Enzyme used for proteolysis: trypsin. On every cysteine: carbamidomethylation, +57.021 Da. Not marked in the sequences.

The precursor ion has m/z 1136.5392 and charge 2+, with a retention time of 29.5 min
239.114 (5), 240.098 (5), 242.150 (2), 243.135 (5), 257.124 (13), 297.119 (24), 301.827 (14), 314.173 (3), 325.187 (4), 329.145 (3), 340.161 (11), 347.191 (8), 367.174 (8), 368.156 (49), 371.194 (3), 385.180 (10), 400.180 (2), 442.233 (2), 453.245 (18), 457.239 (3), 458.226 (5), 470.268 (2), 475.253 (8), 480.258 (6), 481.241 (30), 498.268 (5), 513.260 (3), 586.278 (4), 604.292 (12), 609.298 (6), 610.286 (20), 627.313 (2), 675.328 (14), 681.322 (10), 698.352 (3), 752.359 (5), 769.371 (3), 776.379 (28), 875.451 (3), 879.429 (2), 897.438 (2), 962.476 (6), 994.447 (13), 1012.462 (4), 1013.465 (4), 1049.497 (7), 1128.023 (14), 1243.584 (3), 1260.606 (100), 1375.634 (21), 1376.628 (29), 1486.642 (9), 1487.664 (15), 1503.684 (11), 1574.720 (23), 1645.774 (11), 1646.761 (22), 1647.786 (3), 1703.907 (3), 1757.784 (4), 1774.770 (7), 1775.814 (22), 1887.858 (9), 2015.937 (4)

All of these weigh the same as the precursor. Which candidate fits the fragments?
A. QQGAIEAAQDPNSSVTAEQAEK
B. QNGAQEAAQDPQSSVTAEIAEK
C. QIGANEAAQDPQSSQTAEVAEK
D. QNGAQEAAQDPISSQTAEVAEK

A
b and y ions matched in the spectrum: 24 for A, 1 for B, 5 for C and 4 for D.

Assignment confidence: confident
Labelled peaks: 239.114: b2-18; 240.098: b2-17; 242.150: internal GAI; 243.135: internal IE; 257.124: b2; 297.119: b3-17; 314.173: internal AIE; 329.145: internal AEQ; 347.191: y3; 367.174: b4-18; 368.156: b4-17; 371.194: internal GAIE; 385.180: b4; 400.180: internal EAAQ; 457.239: y4-18; 458.226: y4-17; 470.268: a5; 475.253: y4; 480.258: b5-18; 481.241: b5-17; 498.268: b5; 586.278: y5-18; 604.292: y5; 609.298: b6-18; 610.286: b6-17; 627.313: b6; 675.328: y6; 681.322: b7-17; 698.352: b7; 752.359: y14^2+; 769.371: b8; 776.379: y7; 875.451: y8; 879.429: b9-18; 897.438: b9; 962.476: y9; 994.447: b10-18; 1012.462: b10; 1013.465: b10 iso1; 1049.497: y10; 1128.023: precursor-17^2+; 1243.584: y12-17; 1260.606: y12; 1375.634: y13; 1376.628: y13 iso1; 1486.642: y14-17; 1503.684: y14; 1574.720: y15; 1645.774: y16; 1757.784: y17-17; 1887.858: y18; 2015.937: y20